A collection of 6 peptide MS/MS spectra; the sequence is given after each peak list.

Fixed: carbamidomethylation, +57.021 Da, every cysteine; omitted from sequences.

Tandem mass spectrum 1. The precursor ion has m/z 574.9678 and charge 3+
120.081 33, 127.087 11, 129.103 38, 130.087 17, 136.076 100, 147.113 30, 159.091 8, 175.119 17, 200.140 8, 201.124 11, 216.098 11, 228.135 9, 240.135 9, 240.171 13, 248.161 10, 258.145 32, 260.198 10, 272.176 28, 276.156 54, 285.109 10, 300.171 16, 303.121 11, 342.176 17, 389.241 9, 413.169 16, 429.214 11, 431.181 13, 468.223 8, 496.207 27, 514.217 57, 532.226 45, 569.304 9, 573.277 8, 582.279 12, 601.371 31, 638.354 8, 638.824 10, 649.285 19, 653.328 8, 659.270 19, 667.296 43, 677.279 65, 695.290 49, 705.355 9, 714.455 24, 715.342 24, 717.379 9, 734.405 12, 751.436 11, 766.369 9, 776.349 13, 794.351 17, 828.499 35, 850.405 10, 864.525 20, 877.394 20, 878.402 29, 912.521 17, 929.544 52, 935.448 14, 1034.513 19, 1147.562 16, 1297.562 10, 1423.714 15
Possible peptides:
* (+27.99)-HHQTYVTNLNNLIK	90%
Modified residues: formylation on the N-terminus
Precursor mass error: -1.9 ppm
Cleavages seen: 10 of 13
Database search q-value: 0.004
Peak labels: 147.113 = y1, 260.198 = y2, 601.371 = y5, 714.455 = y6, 828.499 = y7, 929.544 = y8, 303.121 = b2, 431.181 = b3, 532.226 = b4, 695.290 = b5, 794.351 = b6, 129.103 = y1-H2O, 130.087 = y1-NH3, 912.521 = y8-NH3, 638.354 = y11-NH3++, 285.109 = b2-H2O, 413.169 = b3-H2O, 514.217 = b4-H2O, 677.279 = b5-H2O, 776.349 = b6-H2O, 877.394 = b7-H2O, 667.296 = b11-NH3++, 766.369 = a6, 200.140 = int. NL-CO, 201.124 = int. VT, 216.098 = int. TN, 228.135 = int. NL, 342.176 = int. NLN, 136.076 = imm(Y)

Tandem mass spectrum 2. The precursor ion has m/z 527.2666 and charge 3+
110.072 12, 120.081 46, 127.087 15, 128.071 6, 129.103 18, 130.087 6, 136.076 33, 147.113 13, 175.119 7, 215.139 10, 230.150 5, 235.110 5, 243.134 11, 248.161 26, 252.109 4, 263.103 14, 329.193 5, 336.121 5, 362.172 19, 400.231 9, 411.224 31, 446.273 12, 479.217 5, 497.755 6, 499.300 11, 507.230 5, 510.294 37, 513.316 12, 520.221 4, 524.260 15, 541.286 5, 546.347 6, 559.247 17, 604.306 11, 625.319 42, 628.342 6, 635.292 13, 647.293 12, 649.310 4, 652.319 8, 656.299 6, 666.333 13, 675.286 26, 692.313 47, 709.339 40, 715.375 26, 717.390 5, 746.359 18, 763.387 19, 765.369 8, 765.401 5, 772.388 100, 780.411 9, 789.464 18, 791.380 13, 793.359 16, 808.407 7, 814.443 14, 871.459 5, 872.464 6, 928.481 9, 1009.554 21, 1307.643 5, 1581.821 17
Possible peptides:
* K(+43.01)THNQGVFDVYTK	85%
* (+43.01)-KTHNQGVFDVYTK	5%
Modified residues: carbamylation on K1
Precursor mass error: -0.7 ppm
Cleavages seen: 10 of 12
Peak labels, taking the likeliest candidate: 147.113 = y1, 248.161 = y2, 411.224 = y3, 510.294 = y4, 625.319 = y5, 772.388 = y6, 871.459 = y7, 928.481 = y8, 1307.643 = y11, 524.260 = b4, 652.319 = b5, 709.339 = b6, 808.407 = b7, 129.103 = y1-H2O, 130.087 = y1-NH3, 230.150 = y2-H2O, 507.230 = b4-NH3, 635.292 = b5-NH3, 692.313 = b6-NH3, 791.380 = b7-NH3, 780.411 = a7, 235.110 = int. FD-CO, 252.109 = int. HN, 263.103 = int. FD, 362.172 = int. VFD, 479.217 = int. DVYT, 110.072 = imm(H), 120.081 = imm(F), 136.076 = imm(Y)

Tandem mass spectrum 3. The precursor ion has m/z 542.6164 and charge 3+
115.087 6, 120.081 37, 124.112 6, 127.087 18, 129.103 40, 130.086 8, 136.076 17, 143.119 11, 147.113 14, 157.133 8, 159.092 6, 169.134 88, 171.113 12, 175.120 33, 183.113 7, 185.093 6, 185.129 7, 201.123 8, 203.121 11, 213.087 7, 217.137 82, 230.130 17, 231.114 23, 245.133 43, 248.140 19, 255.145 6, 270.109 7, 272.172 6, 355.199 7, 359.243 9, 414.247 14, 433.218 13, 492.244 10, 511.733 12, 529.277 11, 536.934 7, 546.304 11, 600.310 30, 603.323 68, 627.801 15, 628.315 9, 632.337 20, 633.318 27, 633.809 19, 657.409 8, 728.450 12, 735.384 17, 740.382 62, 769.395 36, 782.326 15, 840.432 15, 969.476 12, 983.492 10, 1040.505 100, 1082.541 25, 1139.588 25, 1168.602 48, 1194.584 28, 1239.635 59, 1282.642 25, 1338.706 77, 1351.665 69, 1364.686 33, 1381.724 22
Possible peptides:
* LMVAK(+43.01)GGWHGLGNSR	85%
Modified residues: carbamylation on K5
Precursor mass error: +1.1 ppm
Cleavages seen: 10 of 14
Peak labels: 175.120 = y1, 433.218 = y4, 546.304 = y5, 603.323 = y6, 740.382 = y7, 983.492 = y9, 492.244 = y9++, 1040.505 = y10, 1282.642 = y12, 1381.724 = y13, 245.133 = b2, 1364.686 = b13, 529.277 = y5-NH3, 1194.584 = y11-NH3, 633.318 = y12-NH3++, 217.137 = a2, 159.092 = imm(W)

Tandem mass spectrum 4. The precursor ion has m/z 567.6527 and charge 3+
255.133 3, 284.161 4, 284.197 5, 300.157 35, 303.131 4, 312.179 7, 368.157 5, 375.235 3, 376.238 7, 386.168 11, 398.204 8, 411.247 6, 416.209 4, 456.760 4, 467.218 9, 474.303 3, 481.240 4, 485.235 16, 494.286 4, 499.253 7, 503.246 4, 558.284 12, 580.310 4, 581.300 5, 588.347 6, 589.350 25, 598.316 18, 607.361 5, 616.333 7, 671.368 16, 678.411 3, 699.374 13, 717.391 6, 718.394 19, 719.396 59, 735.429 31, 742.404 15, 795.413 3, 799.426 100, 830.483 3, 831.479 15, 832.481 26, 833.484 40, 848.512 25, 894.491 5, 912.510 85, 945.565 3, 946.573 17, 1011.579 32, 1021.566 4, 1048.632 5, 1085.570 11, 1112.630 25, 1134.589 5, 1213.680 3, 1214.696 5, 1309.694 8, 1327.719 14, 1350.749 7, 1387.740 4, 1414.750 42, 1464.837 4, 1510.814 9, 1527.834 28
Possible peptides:
* AVISNTTVIGAIM(+15.99)VHR via the M+3 peak	99%
Modified residues: oxidation on M13
Cleavages seen: 13 of 15
Peak labels: 312.179 = y2, 411.247 = y3, 558.284 = y4, 671.368 = y5, 742.404 = y6, 799.426 = y7, 912.510 = y8, 456.760 = y8++, 1011.579 = y9, 1112.630 = y10, 1213.680 = y11, 1327.719 = y12, 1414.750 = y13, 1527.834 = y14, 284.197 = b3, 494.286 = y4-CH4SO, 678.411 = y6-CH4SO, 735.429 = y7-CH4SO, 848.512 = y8-CH4SO, 1048.632 = y10-CH4SO, 1350.749 = y13-CH4SO, 1510.814 = y14-NH3, 303.131 = int. SNT

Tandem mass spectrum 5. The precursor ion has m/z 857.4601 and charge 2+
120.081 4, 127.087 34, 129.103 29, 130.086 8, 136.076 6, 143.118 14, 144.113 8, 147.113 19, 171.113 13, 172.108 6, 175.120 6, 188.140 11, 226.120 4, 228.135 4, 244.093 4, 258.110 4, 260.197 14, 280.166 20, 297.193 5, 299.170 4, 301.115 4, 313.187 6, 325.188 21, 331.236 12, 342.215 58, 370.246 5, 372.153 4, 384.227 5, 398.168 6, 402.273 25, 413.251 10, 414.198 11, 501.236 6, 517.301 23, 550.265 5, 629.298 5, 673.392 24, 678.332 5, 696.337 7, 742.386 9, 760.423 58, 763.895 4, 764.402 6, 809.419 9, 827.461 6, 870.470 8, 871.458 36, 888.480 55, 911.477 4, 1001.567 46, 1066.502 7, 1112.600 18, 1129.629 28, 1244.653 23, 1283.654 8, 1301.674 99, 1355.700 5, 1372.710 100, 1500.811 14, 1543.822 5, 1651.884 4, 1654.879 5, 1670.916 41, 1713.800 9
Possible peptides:
* GLK(+43.01)AGDQIQSGVDAAIK	90%
Modified residues: carbamylation on K3
Precursor mass error: -0.0 ppm
Cleavages seen: 14 of 16
Protein: Large ribosomal subunit protein uL2 (rplB, A0AA42R262)
Peak labels: 147.113 = y1, 260.197 = y2, 331.236 = y3, 402.273 = y4, 517.301 = y5, 673.392 = y7, 760.423 = y8, 888.480 = y9, 1001.567 = y10, 1129.629 = y11, 1244.653 = y12, 1301.674 = y13, 1372.710 = y14, 1543.822 = y15, 171.113 = b2, 342.215 = b3, 413.251 = b4, 129.103 = y1-H2O, 130.086 = y1-NH3, 870.470 = y9-H2O, 871.458 = y9-NH3, 1112.600 = y11-NH3, 1283.654 = y13-H2O, 763.895 = y15-NH3++, 325.188 = b3-NH3, 696.337 = b7-NH3, 809.419 = b8-NH3, 143.118 = a2, 244.093 = int. DQ, 258.110 = int. DAA, 301.115 = int. GDQ, 372.153 = int. AGDQ, 414.198 = int. GDQI, 764.402 = y15-NH3++ M+1

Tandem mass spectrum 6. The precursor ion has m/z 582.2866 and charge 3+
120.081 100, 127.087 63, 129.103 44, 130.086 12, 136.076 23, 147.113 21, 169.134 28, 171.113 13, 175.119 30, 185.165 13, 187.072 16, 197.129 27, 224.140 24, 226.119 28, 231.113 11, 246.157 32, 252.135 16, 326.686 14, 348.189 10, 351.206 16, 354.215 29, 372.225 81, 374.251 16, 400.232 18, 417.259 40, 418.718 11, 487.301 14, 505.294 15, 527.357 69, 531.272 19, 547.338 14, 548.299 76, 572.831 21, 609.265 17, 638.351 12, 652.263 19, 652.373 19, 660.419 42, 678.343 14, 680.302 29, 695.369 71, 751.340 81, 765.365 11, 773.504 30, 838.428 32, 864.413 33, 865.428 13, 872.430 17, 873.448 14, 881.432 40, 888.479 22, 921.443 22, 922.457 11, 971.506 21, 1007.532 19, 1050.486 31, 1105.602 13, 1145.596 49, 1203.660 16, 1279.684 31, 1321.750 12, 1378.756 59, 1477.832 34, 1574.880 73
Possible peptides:
* VGDEHAAALGEFMK(+43.01)AR	90%
Modified residues: carbamylation on K14
Precursor mass error: +1.0 ppm
Cleavages seen: 10 of 15
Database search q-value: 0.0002
Peak labels: 175.119 = y1, 246.157 = y2, 417.259 = y3, 548.299 = y4, 695.369 = y5, 348.189 = y5++, 881.432 = y7, 609.265 = b6, 680.302 = b7, 751.340 = b8, 921.443 = b10, 1050.486 = b11, 400.232 = y3-NH3, 531.272 = y4-NH3, 678.343 = y5-NH3, 129.103 = a2, 120.081 = imm(F)

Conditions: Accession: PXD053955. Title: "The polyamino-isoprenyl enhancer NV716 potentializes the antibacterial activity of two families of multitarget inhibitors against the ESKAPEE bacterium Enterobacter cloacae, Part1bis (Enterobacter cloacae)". This one is from Enterobacter cloacae. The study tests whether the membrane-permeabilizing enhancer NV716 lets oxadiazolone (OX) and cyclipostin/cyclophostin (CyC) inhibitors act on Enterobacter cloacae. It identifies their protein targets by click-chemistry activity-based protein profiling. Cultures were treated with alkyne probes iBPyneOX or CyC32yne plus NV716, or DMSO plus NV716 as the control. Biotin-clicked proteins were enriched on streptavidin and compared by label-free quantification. The digest was prepared with trypsin. Measured on Q Exactive Plus. Multiply charged fragments may be listed at their singly charged m/z, since the data were charge-deconvoluted.